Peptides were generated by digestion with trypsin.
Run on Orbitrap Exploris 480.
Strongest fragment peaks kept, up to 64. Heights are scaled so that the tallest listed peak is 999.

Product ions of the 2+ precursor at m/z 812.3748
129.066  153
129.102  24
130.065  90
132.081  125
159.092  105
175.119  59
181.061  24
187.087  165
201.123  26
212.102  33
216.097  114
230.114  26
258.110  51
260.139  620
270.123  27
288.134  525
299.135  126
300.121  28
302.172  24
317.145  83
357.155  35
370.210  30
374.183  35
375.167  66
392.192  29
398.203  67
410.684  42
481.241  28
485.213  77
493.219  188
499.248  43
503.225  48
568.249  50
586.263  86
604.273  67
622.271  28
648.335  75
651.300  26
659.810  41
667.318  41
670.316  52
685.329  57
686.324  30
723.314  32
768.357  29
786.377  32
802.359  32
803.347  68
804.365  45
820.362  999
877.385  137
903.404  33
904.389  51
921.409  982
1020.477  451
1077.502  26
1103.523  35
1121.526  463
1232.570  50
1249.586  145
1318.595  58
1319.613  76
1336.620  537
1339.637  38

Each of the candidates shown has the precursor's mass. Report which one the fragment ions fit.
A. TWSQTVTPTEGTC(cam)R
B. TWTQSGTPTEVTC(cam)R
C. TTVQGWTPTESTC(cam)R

Answer A: TWSQTVTPTEGTC(cam)R.

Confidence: 0.99
Peaks accounted for:
* 159.092 = imm(W)
* 175.119 = y1
* 201.123 = int TV
* 212.102 = int QT-H2O
* 216.097 = int SQ
* 230.114 = int QT
* 260.139 = a2
* 270.123 = b2-H2O
* 288.134 = b2
* 299.135 = int SQT-H2O
* 302.172 = int TVT
* 317.145 = int SQT
* 357.155 = b3-H2O
* 375.167 = b3
* 410.684 = y7^2
* 485.213 = b4-H2O
* 493.219 = y4
* 503.225 = b4
* 586.263 = b5-H2O
* 604.273 = b5
* 659.810 = y12-H2O^2
* 685.329 = b6-H2O
* 723.314 = y6
* 786.377 = b7-H2O
* 802.359 = y7-H2O
* 820.362 = y7
* 903.404 = y8-H2O
* 904.389 = y8-NH3
* 921.409 = y8
* 1020.477 = y9
* 1103.523 = y10-H2O
* 1121.526 = y10
* 1249.586 = y11
* 1318.595 = y12-H2O
* 1336.620 = y12